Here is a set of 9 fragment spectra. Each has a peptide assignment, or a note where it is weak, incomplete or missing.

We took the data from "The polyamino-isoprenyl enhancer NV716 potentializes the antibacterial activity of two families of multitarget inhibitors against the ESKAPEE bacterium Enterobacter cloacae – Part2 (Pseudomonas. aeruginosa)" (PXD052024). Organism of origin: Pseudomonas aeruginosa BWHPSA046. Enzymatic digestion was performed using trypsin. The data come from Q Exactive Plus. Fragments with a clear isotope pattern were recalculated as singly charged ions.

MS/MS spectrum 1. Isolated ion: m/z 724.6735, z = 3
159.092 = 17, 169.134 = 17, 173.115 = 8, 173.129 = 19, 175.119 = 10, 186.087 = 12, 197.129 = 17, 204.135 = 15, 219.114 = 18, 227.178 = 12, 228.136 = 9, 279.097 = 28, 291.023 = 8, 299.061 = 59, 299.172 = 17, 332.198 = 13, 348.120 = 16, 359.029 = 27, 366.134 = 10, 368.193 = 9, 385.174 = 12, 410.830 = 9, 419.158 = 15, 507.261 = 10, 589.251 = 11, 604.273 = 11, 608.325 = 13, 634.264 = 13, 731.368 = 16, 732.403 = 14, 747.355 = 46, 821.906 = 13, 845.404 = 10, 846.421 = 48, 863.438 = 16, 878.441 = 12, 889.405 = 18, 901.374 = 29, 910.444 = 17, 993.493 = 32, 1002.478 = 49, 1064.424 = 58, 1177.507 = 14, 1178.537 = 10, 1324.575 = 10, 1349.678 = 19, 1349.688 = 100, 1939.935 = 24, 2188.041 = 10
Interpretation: GEAERGDADYLFVLEDDAGK at M+2 (probable, 90%)
Monoisotopic mass: 2168.9862 Da; Bonds covered: 7 of 19; Protein match: Arginine N-succinyltransferase subunit beta (aruG, P80358); Taxon: Pseudomonas aeruginosa
Fragment ions:
m/z 1064.42: b10
m/z 846.42: y8
m/z 747.36: y7
m/z 993.49: y9
m/z 901.37: b9
m/z 204.14: y2
m/z 1177.51: b11
m/z 634.26: y6
m/z 589.25: b11(2+)
m/z 1324.58: b12

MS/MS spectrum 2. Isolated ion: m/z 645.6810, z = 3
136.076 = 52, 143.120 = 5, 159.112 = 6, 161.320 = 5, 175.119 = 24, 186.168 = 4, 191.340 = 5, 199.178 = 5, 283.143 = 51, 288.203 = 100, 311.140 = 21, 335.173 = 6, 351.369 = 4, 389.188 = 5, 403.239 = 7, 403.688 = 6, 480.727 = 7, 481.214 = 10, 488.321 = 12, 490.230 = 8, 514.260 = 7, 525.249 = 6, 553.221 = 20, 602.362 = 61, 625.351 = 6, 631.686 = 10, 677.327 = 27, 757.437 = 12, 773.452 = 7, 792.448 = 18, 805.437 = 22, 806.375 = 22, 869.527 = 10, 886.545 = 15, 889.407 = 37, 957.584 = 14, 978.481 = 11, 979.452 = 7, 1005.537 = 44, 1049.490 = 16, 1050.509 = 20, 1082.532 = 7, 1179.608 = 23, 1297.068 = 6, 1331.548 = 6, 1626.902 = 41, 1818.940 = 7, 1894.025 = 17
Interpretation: RLDEYETAALK(carb)NSILR (probable, 90%)
Monoisotopic mass: 1934.0221 Da; Bonds covered: 9 of 15; Protein match: NADH-quinone oxidoreductase subunit C/D (nuoC, Q9I0J9); Taxon: Pseudomonas aeruginosa
Fragment ions:
m/z 288.20: y2
m/z 602.36: y5
m/z 136.08: imm(Y)
m/z 889.41: b7-18
m/z 677.33: b5
m/z 175.12: y1
m/z 806.38: b6
m/z 1049.49: b9
m/z 886.55: y7
m/z 957.58: y8
m/z 488.32: y4
m/z 869.53: y7-17
m/z 481.21: b8-17(2+)
m/z 514.26: b4
m/z 480.73: b8-18(2+)
m/z 525.25: b9(2+)
m/z 403.69: b6(2+)

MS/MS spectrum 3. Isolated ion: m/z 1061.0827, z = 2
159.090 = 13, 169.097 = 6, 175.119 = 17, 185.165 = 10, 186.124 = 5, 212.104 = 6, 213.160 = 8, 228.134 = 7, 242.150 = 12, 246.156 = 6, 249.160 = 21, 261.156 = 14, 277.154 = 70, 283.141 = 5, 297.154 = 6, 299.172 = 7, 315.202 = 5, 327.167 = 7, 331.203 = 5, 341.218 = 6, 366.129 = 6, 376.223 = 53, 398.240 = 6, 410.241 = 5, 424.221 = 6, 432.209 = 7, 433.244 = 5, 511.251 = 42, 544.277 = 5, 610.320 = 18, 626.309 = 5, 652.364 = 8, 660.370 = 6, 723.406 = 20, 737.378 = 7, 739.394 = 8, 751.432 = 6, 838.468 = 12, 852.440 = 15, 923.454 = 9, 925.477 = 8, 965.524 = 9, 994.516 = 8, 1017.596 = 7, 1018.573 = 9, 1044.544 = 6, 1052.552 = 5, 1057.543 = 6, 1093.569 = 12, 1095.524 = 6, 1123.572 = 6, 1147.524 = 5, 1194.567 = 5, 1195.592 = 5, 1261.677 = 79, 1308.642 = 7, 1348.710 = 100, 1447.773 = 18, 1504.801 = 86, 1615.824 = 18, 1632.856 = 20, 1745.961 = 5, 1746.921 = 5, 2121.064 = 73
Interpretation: not identified

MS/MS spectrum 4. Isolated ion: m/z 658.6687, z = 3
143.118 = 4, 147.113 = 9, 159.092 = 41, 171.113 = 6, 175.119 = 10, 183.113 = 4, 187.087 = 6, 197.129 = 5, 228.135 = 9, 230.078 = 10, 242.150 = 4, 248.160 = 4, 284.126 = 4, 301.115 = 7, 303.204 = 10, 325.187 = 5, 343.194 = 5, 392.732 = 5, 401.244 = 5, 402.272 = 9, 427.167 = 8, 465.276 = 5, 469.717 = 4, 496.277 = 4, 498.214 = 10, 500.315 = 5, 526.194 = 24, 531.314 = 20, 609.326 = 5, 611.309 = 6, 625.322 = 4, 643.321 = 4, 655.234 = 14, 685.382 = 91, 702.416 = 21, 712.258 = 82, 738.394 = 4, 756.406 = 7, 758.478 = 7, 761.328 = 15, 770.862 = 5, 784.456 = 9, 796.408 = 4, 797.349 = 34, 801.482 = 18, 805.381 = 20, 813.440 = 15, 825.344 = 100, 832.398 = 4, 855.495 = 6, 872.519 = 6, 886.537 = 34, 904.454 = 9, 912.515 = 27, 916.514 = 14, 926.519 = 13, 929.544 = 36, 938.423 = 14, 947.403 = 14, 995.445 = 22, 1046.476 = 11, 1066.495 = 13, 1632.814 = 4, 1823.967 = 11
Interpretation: VHDFDFWVLQPVQWR at M+2 (probable, 90%)
Monoisotopic mass: 1970.9792 Da; Bonds covered: 6 of 14
Fragment ions:
m/z 685.38: y5
m/z 159.09: imm(W)
m/z 813.44: y6
m/z 761.33: b6
m/z 947.40: b7
m/z 926.52: y7
m/z 1046.48: b8
m/z 175.12: y1
m/z 343.19: y5(2+)
m/z 325.19: int(QPV)
m/z 796.41: y6-17

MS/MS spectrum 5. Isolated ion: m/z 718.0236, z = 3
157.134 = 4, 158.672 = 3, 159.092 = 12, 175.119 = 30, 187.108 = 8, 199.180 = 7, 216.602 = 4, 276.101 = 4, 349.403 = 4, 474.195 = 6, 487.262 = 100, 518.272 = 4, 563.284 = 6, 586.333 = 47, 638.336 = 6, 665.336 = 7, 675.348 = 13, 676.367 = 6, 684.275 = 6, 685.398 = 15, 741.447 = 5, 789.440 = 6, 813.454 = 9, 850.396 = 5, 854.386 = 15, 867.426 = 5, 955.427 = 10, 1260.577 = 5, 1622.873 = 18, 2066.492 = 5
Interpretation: IK(carb)DYILAGDC(cam)M(ox)QVVPSQR (unlikely, 30%) / (carb)-IKDYILAGDC(cam)M(ox)QVVPSQR (unlikely, 10%) / something unlisted (possible, 60%)
The fragments leave the site open.
Fragment ions for the leading candidate:
m/z 487.26: y4
m/z 586.33: y5
m/z 175.12: y1
m/z 685.40: y6
m/z 813.45: y7
m/z 563.28: b4
m/z 676.37: b5
m/z 789.44: b6
m/z 276.10: int(M(ox)Q)

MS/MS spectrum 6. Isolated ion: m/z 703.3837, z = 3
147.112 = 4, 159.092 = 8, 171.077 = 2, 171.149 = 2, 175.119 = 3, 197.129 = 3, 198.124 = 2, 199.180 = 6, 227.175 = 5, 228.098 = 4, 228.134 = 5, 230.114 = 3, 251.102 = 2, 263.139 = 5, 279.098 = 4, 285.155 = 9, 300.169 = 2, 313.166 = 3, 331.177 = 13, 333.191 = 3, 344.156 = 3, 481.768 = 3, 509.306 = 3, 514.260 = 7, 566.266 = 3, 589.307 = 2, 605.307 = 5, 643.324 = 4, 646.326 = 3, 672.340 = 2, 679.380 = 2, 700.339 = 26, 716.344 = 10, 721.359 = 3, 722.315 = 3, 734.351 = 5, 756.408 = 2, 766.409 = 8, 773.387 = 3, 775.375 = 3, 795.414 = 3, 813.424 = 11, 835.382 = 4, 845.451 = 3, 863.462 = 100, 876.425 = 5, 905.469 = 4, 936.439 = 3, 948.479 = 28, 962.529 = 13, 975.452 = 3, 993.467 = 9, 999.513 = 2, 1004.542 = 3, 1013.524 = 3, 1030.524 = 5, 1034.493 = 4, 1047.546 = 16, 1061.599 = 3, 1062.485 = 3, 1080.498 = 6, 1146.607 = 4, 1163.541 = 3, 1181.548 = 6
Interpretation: none found

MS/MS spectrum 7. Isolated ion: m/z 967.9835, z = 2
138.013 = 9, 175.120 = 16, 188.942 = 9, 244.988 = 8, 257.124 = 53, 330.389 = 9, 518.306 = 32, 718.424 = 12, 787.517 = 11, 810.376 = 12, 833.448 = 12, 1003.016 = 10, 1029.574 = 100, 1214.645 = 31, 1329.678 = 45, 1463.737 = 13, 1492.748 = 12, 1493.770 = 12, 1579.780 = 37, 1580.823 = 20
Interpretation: GAQVSYN(deam)GQPVDVTPFVR (confident, 99%)
Monoisotopic mass: 1933.9534 Da; Bonds covered: 10 of 17
Fragment ions:
m/z 1029.57: y9
m/z 257.12: b3
m/z 1329.68: y12
m/z 1579.78: y14
m/z 518.31: y4
m/z 1214.65: y11
m/z 175.12: y1
m/z 1492.75: y13
m/z 833.45: y7
m/z 718.42: y6

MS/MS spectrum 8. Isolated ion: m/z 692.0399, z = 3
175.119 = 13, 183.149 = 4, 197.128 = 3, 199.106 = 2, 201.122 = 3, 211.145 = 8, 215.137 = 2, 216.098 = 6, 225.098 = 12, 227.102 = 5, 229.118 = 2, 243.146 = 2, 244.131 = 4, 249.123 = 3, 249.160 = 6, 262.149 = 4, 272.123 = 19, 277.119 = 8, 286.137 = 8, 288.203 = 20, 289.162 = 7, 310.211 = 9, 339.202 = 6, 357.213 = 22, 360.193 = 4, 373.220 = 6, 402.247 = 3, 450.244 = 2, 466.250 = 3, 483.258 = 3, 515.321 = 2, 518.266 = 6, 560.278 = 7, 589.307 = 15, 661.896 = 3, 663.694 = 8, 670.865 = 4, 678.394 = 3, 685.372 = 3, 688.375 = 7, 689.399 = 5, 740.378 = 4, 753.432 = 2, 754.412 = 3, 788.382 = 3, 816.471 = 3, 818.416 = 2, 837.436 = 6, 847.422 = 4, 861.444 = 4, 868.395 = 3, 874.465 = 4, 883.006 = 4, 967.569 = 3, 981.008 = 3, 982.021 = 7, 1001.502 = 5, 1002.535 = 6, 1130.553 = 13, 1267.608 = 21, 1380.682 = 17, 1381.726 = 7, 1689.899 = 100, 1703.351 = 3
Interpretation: LN(deam)GVPLVIHEQNAVAGTANR (confident, 99%)
Monoisotopic mass: 2073.0967 Da; Bonds covered: 15 of 19; Protein match: UDP-N-acetylglucosamine--N-acetylmuramyl-(pentapeptide) pyrophosphoryl-undecaprenol N-acetylglucosamine transferase (murG, Q9HW01); Taxon: Pseudomonas aeruginosa
Fragment ions:
m/z 1689.90: y16
m/z 1267.61: y12
m/z 272.12: int(N(deam)GV)
m/z 1380.68: y13
m/z 589.31: y6
m/z 175.12: y1
m/z 1130.55: y11
m/z 310.21: int(VPL)
m/z 286.14: b3
m/z 211.15: int(PL)
m/z 688.38: y7
m/z 289.16: y2
m/z 518.27: y5
m/z 689.40: int(PLVIHE)
m/z 1001.50: y10
m/z 183.15: int(PL-28)
m/z 740.38: y14(2+)
m/z 360.19: y3
m/z 981.01: y19(2+)
m/z 197.13: int(VP)
m/z 201.12: a2
m/z 685.37: b13-17(2+)
m/z 229.12: b2

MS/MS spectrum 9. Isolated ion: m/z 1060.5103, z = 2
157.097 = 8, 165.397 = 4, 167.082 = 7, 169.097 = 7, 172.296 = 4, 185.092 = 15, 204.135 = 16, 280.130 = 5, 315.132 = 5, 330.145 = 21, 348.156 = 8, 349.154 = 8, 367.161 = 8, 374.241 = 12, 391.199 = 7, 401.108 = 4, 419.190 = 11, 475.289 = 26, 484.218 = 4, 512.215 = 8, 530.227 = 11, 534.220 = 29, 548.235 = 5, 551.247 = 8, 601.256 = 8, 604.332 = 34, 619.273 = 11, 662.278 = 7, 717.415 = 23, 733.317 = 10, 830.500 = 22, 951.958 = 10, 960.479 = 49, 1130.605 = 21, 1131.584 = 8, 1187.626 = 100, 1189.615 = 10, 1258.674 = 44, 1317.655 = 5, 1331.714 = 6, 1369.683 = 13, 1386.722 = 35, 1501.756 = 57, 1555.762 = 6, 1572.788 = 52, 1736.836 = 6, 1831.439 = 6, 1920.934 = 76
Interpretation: none found